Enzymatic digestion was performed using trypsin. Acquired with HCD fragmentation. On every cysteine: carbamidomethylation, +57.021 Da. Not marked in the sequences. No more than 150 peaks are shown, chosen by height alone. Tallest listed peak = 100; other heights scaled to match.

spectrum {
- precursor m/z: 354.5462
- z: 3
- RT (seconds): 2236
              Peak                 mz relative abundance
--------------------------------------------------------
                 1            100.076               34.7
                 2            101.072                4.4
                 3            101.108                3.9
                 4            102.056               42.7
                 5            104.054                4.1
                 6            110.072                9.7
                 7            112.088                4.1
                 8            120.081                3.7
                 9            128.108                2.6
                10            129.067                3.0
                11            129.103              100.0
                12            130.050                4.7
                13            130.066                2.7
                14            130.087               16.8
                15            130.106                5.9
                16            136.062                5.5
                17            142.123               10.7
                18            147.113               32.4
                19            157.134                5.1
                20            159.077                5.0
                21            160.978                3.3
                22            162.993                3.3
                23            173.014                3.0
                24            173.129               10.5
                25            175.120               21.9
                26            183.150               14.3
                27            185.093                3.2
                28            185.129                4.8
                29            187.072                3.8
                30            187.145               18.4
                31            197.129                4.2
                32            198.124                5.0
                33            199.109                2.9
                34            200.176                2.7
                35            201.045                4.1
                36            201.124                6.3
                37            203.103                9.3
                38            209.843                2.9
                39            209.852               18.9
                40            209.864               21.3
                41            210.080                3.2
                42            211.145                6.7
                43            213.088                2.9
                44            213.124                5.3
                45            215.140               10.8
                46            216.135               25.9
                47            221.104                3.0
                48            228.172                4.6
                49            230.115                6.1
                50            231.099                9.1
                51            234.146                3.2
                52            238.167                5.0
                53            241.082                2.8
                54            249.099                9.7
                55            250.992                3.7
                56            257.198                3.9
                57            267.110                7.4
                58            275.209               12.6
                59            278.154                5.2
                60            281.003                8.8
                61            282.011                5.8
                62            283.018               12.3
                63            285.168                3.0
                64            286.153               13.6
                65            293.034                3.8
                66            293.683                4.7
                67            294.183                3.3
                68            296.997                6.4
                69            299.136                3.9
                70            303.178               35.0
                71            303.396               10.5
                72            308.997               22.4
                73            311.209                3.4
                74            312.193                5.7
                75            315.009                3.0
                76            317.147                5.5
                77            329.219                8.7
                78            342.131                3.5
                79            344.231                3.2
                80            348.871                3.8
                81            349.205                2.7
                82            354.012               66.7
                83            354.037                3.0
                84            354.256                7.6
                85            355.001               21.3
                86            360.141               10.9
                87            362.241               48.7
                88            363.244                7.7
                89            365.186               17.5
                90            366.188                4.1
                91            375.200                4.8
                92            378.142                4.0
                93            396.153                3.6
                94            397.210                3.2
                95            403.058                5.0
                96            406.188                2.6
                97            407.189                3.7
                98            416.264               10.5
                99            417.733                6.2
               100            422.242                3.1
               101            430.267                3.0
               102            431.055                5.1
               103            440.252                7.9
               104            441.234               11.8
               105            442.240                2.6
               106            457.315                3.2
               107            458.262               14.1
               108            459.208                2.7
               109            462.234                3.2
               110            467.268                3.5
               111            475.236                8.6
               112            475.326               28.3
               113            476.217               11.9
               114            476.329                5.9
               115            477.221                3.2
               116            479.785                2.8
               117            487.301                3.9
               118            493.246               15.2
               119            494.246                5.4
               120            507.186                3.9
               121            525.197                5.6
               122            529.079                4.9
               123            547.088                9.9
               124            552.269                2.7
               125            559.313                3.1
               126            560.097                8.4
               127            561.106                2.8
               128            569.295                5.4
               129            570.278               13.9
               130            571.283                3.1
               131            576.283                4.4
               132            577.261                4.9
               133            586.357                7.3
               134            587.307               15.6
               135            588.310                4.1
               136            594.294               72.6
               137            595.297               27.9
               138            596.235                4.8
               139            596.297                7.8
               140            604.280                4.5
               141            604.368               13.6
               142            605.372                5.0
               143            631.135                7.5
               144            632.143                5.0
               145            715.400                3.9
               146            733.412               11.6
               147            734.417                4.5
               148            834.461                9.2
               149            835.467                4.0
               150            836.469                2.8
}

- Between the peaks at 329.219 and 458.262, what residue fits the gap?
  Delta = 129.043; match: glutamate (E) (residue mass 129.043).

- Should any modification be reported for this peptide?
  Negative.

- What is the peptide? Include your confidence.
  KVTEELSKK
Reliability: 99%

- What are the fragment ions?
  129.103 -> y1-H2O, 362.241 -> y3, 102.056 -> imm(E), 147.113 -> y1, 475.326 -> y4, 130.087 -> y1-NH3, 587.307 -> b5, 458.262 -> b4, 570.278 -> b5-NH3, 604.368 -> y5, 275.209 -> y2, 441.234 -> b4-NH3, 733.412 -> y6, 360.141 -> internal TEE, 834.461 -> y7, 329.219 -> b3, 440.252 -> b4-H2O, 363.244 -> y3 isotope, 586.357 -> y5-H2O, 211.145 -> b2-NH3, 417.733 -> y7²⁺, 476.329 -> y4 isotope, 312.193 -> b3-NH3, 569.295 -> b5-H2O, 605.372 -> y5 isotope, 238.167 -> y4²⁺, 293.683 -> y5-H2O²⁺, 228.172 -> b2, 734.417 -> y6 isotope, 588.310 -> b5 isotope, 835.467 -> y7 isotope, 715.400 -> y6-H2O, 101.108 -> a1, 257.198 -> y2-H2O, 348.871 -> p-NH3³⁺, 467.268 -> y8²⁺, 342.131 -> internal TEE-H2O, 311.209 -> b3-H2O, 294.183 -> y5-H2O²⁺ isotope, 457.315 -> y4-H2O, 344.231 -> y3-H2O, 571.283 -> b5-NH3 isotope, 559.313 -> a5, 430.267 -> a4, 836.469 -> y7 2nd isotope, 459.208 -> internal VTEE, 349.205 -> p-NH3³⁺ isotope, 200.176 -> a2, 442.240 -> b4-NH3 isotope